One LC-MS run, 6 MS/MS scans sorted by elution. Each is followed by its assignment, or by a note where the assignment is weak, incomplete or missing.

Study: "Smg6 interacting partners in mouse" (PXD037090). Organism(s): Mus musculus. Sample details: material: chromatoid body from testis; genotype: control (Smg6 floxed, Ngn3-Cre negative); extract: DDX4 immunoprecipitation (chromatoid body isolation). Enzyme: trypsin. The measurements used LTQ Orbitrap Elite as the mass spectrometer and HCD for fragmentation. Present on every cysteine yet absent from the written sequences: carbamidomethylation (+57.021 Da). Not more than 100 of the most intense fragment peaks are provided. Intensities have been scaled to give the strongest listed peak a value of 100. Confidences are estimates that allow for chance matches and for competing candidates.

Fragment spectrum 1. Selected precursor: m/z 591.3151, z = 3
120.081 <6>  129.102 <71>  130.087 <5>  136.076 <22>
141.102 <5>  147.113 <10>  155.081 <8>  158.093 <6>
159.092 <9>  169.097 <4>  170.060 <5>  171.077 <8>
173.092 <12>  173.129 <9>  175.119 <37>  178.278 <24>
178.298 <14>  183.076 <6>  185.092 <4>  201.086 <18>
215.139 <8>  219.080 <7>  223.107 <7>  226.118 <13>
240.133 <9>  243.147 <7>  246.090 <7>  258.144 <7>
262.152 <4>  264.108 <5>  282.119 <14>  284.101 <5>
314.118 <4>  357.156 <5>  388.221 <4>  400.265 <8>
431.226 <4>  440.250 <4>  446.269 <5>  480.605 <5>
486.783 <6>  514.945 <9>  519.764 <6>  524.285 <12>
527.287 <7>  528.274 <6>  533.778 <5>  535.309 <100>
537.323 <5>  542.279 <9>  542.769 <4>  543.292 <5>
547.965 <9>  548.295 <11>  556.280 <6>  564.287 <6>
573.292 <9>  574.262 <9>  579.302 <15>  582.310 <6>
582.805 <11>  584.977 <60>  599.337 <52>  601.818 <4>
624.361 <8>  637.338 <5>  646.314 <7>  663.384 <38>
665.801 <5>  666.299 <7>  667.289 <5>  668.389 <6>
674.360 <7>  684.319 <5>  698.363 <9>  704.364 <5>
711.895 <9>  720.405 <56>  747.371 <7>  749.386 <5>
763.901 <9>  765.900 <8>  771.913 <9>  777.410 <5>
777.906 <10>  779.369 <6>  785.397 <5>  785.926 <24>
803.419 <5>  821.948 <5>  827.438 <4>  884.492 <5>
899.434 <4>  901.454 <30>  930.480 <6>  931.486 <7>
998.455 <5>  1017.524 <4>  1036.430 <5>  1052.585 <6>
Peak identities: int(PA-CO) at 141.102, y1-NH3 at 158.093, int(PA) at 169.097, a2 at 173.092, y1 at 175.119, b2-H2O at 183.076, b2 at 201.086, int(IT) at 215.139, int(QP) at 226.118, int(NK) at 243.147, int(MN) at 246.090, b3-H2O at 314.118, y4 at 446.269, y13+++ at 480.605, y9++ at 486.783, y14+++ at 524.285, y10++ at 535.309, y15+++ at 547.965, y15+++ iso1 at 548.295, b5 at 574.262, precursor-H2O+++ at 584.977, y11++ at 599.337, y12++ at 663.384, b6-H2O at 684.319, y13-NH3++ at 711.895, y13++ at 720.405, y14-NH3++ at 777.410, y14-NH3++ iso1 at 777.906, y14++ at 785.926, y8-NH3 at 884.492, y10-NH3 at 1052.585
Match: EAMNKQPAGLREGITR selected as M+1
P(correct): 99%

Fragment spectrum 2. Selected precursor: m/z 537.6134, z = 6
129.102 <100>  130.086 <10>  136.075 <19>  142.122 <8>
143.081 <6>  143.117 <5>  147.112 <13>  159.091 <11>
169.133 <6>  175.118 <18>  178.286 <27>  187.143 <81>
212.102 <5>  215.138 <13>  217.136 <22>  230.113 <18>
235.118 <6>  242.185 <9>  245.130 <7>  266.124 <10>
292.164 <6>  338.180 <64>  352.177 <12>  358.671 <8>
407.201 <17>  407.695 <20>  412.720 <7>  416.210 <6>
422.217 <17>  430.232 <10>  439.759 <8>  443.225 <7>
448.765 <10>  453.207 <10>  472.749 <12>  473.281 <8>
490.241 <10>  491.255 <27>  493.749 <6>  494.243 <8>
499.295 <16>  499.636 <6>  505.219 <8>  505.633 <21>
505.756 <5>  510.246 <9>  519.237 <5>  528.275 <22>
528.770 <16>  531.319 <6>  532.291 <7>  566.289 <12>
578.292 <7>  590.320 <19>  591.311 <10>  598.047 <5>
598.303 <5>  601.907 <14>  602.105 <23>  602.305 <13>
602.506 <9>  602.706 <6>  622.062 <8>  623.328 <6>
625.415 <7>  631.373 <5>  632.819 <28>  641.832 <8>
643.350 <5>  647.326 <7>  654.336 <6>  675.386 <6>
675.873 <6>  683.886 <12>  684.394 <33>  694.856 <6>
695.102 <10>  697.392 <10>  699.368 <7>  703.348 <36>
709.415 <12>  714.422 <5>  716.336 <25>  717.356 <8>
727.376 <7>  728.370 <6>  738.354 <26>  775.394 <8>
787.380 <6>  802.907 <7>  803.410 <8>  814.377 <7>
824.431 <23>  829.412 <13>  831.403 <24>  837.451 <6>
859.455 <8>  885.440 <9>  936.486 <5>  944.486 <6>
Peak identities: immonium Y at 136.075, y1 at 175.118, a2 at 187.143, int(TAG-H2O) at 212.102, b2 at 215.138, int(TAG) at 230.113, y7++ at 412.720, int(VSTQ) at 416.210, y11+++ at 422.217, y4 at 491.255, y5 at 590.320, y11++ at 632.819, y19+++ at 717.356, y6 at 727.376, y7 at 824.431
Match: TITQYKYTAGVRNPPQHPNTQPHVSTQR selected as M+1
P(correct): 85%

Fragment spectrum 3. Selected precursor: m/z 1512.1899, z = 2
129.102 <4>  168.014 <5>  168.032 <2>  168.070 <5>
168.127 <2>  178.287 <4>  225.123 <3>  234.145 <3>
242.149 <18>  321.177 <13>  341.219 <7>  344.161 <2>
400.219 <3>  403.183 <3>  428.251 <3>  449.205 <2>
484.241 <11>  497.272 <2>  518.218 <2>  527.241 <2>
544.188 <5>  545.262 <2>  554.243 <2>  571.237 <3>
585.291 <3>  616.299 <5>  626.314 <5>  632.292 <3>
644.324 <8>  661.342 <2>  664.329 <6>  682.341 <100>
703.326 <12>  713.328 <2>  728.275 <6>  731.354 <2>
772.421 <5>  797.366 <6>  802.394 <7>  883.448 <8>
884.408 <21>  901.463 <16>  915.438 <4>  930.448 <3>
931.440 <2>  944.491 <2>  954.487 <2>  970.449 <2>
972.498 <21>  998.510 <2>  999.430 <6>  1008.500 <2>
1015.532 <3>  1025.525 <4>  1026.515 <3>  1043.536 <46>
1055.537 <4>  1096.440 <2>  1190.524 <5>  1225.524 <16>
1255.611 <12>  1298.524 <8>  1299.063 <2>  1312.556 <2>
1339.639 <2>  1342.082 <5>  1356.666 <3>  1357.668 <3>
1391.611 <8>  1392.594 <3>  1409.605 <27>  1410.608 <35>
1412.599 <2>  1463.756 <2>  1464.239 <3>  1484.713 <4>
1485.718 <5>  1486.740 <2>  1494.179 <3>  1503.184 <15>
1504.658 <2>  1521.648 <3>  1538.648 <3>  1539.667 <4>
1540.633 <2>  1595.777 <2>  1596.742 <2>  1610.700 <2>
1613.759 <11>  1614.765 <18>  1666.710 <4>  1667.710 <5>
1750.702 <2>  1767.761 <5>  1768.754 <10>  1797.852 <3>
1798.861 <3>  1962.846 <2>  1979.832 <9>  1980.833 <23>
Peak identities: y1-H2O at 129.102, b2-NH3 at 225.123, y2 at 234.145, b2 at 242.149, y3 at 321.177, b3 at 341.219, int(KEAA) at 400.219, int(VSSE) at 403.183, b4 at 428.251, int(PTYS) at 449.205, y4 at 484.241, b5-H2O at 497.272, int(PEDSD) at 544.188, int(PDTGAE) at 571.237, y5 at 585.291, b6-H2O at 626.314, b6 at 644.324, y6-H2O at 664.329, y6 at 682.341, b7 at 772.421, y7 at 797.366, b8-H2O at 883.448, y8 at 884.408, b8 at 901.463, b9-H2O at 954.487, b9 at 972.498, y9 at 999.430, b10-H2O at 1025.525, b10-NH3 at 1026.515, b10 at 1043.536, y11 at 1225.524, b12 at 1255.611, y12 at 1312.556, b13-NH3 at 1339.639, b13 at 1356.666, b13 iso1 at 1357.668, y13-NH3 at 1392.594, y13 at 1409.605, y13 iso1 at 1410.608, b15 at 1484.713, b15 iso1 at 1485.718, precursor-NH3++ at 1503.184, y14 at 1538.648, b16-NH3 at 1596.742, b16 at 1613.759, b16 iso1 at 1614.765, y16 at 1666.710, y16 iso1 at 1667.710, y17 at 1767.761, y17 iso1 at 1768.754, b18 at 1797.852, b18 iso1 at 1798.861, y19 at 1979.832, y19 iso1 at 1980.833
Match: IQVSSEKEAAPDTGAEPSPEDSDPTYSSK selected as M+1
P(correct): 99%

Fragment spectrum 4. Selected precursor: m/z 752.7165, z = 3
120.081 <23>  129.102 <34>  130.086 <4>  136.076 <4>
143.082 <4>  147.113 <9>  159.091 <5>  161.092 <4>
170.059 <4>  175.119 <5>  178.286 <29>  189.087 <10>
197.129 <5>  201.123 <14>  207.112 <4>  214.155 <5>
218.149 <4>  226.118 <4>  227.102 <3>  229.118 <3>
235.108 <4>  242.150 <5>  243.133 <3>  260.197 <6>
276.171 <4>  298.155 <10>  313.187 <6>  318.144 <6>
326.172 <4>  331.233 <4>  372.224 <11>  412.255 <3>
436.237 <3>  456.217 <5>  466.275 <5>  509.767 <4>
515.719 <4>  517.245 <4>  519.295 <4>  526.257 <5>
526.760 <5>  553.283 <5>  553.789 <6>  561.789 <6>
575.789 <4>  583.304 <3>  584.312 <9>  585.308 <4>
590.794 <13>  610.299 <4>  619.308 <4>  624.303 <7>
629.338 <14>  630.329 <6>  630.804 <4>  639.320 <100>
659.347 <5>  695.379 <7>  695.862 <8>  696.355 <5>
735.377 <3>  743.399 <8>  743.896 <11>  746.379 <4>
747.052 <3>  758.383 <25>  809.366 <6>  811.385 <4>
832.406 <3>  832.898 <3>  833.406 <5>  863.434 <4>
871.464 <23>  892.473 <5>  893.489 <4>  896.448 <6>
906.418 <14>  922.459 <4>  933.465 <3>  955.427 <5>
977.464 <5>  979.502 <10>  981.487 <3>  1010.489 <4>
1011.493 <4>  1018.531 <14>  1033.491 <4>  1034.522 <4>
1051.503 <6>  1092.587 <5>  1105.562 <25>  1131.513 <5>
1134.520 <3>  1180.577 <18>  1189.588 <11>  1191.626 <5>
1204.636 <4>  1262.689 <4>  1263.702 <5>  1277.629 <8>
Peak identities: y1 at 175.119, b11-H2O++ at 517.245, b11++ at 526.257, b11++ iso1 at 526.760, y12++ at 553.283, y12++ iso1 at 553.789, b12++ at 575.789, y6 at 629.338, y15++ at 695.862, precursor-H2O+++ at 746.379, b19-H2O++ at 833.406, y9-NH3 at 863.434, b10 at 922.459, b11-H2O at 1033.491, b11 at 1051.503, y12 at 1105.562, b13-H2O at 1189.588, y13 at 1204.636
Match: GPIGPEGEKGEVGPAGPPGPKGDR selected as M+1
P(correct): 50%

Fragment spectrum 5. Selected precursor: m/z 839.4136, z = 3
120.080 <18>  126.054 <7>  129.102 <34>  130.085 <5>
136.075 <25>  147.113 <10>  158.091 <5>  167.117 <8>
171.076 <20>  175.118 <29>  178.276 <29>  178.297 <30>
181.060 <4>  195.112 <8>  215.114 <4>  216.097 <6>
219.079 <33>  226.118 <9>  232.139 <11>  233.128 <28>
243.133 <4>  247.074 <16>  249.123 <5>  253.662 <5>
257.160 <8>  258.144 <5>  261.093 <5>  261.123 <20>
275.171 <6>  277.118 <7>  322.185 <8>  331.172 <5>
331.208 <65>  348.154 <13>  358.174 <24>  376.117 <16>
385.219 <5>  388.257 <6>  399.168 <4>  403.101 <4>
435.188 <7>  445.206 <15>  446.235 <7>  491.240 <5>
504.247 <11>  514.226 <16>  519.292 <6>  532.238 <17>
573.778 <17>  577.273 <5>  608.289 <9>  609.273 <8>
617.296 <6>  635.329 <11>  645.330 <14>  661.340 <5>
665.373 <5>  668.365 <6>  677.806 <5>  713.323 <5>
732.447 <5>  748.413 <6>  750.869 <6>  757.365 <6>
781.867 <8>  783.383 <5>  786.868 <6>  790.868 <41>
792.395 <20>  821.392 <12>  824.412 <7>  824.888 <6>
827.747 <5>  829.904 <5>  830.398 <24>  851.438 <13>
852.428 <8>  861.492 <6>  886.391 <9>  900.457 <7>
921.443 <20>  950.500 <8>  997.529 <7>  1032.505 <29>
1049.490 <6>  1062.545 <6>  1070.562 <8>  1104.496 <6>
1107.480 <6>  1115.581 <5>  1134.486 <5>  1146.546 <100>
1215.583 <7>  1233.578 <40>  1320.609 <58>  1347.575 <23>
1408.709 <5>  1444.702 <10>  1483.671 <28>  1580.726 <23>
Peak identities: immonium F at 120.080, y1-H2O at 129.102, y1-NH3 at 130.085, y1 at 147.113, a2 at 219.079, b2 at 247.074, y2-H2O at 257.160, y2-NH3 at 258.144, y2 at 275.171, b3 at 376.117, y3 at 388.257, y4 at 519.292, y11-H2O++ at 645.330, y7 at 851.438, y8 at 950.500, y18++ at 1070.562, y12 at 1408.709
Match: DMEFSQQKLTDKNVGFQMLQK selected as M+1
P(correct): 80%

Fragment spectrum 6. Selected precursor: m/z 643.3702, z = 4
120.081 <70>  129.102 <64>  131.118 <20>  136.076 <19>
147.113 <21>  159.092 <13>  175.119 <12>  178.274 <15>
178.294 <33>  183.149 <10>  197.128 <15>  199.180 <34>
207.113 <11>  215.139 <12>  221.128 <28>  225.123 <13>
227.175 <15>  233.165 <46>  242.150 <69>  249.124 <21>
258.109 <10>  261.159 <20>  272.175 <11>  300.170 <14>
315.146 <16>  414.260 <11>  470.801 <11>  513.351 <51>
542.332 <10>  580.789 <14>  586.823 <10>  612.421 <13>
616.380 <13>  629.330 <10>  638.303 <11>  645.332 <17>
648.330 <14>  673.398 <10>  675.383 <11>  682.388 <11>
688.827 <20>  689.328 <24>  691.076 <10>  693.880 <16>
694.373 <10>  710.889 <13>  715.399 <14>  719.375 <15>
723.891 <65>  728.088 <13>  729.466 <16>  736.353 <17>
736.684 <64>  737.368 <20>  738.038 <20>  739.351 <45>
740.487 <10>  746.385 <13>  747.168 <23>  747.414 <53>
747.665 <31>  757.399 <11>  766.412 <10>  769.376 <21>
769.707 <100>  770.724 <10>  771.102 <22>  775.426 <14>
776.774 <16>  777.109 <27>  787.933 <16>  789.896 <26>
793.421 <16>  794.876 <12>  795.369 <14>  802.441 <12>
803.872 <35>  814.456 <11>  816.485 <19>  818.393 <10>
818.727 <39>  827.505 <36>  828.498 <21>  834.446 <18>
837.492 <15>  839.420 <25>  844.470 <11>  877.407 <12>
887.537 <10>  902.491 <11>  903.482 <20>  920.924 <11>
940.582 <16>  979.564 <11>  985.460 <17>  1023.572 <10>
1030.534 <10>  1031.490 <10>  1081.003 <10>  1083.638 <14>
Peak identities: y1-H2O at 129.102, y1 at 147.113, b2-NH3 at 225.123, b2 at 242.150, y7++ at 414.260, y8++ at 470.801, y4 at 513.351, y5 at 612.421, b11++ at 645.332, y18+++ at 691.076, y6 at 740.487, b13-NH3++ at 757.399, y20+++ at 776.774, y20+++ iso1 at 777.109, y7 at 827.505, y14-H2O++ at 828.498, y14++ at 837.492, y8 at 940.582, y17++ at 979.564
Match: LQEQLNAVHQQLQVLSQVPLRK selected as M+1
P(correct): 99%